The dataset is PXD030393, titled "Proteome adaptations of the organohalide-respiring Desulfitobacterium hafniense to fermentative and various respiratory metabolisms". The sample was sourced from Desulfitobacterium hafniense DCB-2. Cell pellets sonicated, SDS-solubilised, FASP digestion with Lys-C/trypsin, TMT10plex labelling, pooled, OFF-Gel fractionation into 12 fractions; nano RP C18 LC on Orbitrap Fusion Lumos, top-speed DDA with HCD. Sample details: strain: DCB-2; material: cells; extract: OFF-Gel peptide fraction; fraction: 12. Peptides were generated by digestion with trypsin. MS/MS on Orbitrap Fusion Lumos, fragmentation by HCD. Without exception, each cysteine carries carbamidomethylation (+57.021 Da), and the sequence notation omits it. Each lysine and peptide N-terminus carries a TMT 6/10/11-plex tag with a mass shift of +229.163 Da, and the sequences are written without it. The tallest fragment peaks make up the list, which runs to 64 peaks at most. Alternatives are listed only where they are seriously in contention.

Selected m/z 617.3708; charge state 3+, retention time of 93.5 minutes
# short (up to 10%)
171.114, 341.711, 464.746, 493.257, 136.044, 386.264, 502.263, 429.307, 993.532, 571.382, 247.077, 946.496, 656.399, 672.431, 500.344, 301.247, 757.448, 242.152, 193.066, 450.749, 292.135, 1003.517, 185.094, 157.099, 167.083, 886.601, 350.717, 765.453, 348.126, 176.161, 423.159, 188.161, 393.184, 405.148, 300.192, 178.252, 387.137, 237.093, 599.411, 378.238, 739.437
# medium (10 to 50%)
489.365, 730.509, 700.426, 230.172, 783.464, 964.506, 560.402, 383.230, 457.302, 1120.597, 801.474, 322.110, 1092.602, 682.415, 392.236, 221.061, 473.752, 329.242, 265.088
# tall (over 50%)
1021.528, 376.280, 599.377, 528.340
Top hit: VGAAATTM(diox)GVIGAIK, probable
Elemental formula: C75[13C]8H146N18[15N]2O24S | Error: +8.5 ppm | Share of listed intensity explained: 84% | Cleavages seen: 13 of 14 | Species: Desulfitobacterium hafniense | Residues whose order the peaks leave open: I11-G12
Peak annotations: {"1021.528": "b9", "376.280": "y1", "599.377": "b5", "528.340": "b4", "489.365": "y2", "730.509": "y5", "700.426": "b6", "230.172": "tag ion", "783.464": "b7-H2O", "964.506": "b8", "560.402": "y3", "457.302": "b3", "1120.597": "b10", "801.474": "b7", "322.110": "int. TM(diox)G", "1092.602": "a10", "682.415": "b6-H2O", "221.061": "int. M(diox)G", "329.242": "b1", "265.088": "int. TM(diox)", "171.114": "int. IG", "386.264": "b2", "429.307": "a3", "993.532": "a9", "571.382": "a5", "247.077": "int. TM(diox)-H2O", "946.496": "b8-H2O", "672.431": "a6", "500.344": "a4", "301.247": "a1", "242.152": "int. IGA", "193.066": "int. M(diox)G-CO", "1003.517": "b9-H2O", "157.099": "int. GV", "886.601": "y7", "423.159": "int. TTM(diox)G", "237.093": "int. TM(diox)-CO", "599.411": "y4-H2O"}